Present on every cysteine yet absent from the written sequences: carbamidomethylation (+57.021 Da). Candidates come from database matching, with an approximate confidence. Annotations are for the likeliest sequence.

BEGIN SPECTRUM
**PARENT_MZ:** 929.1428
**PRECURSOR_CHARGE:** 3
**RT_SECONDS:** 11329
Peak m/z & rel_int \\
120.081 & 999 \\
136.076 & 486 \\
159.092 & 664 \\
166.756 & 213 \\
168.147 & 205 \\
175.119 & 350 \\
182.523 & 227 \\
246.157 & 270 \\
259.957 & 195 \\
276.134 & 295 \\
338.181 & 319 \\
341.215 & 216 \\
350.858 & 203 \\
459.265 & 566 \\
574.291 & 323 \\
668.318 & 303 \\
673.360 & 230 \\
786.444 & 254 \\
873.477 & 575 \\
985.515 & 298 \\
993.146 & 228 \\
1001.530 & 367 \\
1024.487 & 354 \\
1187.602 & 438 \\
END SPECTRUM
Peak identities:
y_1 +R	175.119
y_4 +NIG	459.265
y_5 +D	574.291
y_6 +V	673.360
y_7 +L	786.444
y_8 +S	873.477
y_9 +Q	1001.530
y_10 +W	1187.602
b_3 +TVH	338.181
b_6 +ACV	668.318
b_9 +LQD	1024.487
int. VLQ	341.215
imm(F)	120.081
imm(W)	159.092
Leading candidate: TVHACVLQDSLNFLWQSLVDNIGR (90%)
Modifications: only the fixed ones | Precursor error: +1.7 ppm | Share of listed intensity explained: 69% | Bonds covered: 11 of 23 | From protein: hydrogenase (acceptor) (hybC, B4F2X0) | Protein's organism: Proteus mirabilis | Observed mass: 2784.407 Da | Residues the ladder does not order: T1-H3, A4-V6, L7-D9, S10-L14, N21-G23

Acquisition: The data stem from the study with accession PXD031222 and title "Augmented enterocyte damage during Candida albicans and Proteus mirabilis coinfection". Species listed for the study: Candida albicans and Proteus mirabilis HI4320. Enzyme: trypsin. For these measurements the instrument was Q Exactive HF.